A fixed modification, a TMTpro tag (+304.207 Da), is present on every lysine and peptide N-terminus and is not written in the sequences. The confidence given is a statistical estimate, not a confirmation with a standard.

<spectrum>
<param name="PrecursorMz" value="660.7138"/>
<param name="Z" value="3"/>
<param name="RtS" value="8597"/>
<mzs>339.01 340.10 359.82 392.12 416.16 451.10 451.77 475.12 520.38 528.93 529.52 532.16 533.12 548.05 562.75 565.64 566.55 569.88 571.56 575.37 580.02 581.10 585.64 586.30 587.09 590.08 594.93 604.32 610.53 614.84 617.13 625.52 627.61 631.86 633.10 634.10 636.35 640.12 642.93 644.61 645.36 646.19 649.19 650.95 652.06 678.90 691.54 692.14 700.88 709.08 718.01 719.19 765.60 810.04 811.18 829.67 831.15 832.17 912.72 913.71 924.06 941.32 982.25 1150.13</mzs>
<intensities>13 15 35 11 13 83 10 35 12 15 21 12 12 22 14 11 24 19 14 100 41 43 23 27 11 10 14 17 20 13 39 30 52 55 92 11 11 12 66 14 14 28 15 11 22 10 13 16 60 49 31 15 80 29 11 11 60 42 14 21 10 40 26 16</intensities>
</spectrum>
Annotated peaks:
ion	m/z
y1 +K	451.10
y2 +E	580.02
y3 +E	709.08
y4 +T	810.04
y7²⁺ +PEL	575.37
y8²⁺ +L	631.86
b2 +YL	581.10
b3 +H	718.01
b4 +L	831.15
b4²⁺	416.16
b6²⁺ +PE	529.52
b7²⁺ +L	585.64
b8²⁺ +T	636.35
b9²⁺ +E	700.88
b10²⁺ +E	765.60
b3+i	719.19
y4+i	811.18
Assignment: YLHLPELTEEK
Confidence: very strong, 99%
PTMs: only the fixed ones; Molecular formula: C79[13C]14H148N16[15N]4O26; Precursor mass error: -1.5 ppm; Cleavages seen: 8 of 10

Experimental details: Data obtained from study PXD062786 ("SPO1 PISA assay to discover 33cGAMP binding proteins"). The sample material stems from Bacillus phage SPO1. Experimental condition: material: phage-infected cell lysate; extract: soluble protein after heat treatment (PISA); multiplexed conditions: buffer control, 3′3′-cGAMP 200 µM, 3′3′-cGG 200 µM; heat gradient 48–58 °C. Cleaved with trypsin. These are CID spectra acquired on Orbitrap Eclipse. MS2 resolution: low (0.5 m/z tolerance).